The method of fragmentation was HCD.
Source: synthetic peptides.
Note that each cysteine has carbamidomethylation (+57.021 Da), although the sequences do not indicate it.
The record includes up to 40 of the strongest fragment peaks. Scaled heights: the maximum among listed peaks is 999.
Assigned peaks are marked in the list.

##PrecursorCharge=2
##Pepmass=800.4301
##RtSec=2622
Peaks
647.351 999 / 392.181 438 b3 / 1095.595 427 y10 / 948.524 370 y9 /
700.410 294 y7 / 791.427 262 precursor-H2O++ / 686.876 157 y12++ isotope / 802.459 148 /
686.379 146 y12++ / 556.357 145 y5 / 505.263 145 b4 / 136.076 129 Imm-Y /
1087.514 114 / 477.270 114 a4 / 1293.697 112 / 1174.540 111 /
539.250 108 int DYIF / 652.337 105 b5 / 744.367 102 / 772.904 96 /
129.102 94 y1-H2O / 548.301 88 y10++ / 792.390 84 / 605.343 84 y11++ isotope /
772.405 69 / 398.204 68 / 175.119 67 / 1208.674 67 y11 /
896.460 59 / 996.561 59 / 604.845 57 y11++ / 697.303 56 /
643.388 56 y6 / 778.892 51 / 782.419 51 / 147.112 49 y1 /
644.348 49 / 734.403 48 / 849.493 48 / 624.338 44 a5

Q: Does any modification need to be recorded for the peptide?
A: Nope.

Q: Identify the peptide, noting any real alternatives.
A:
- LDYIFFTGSPRVGK	99%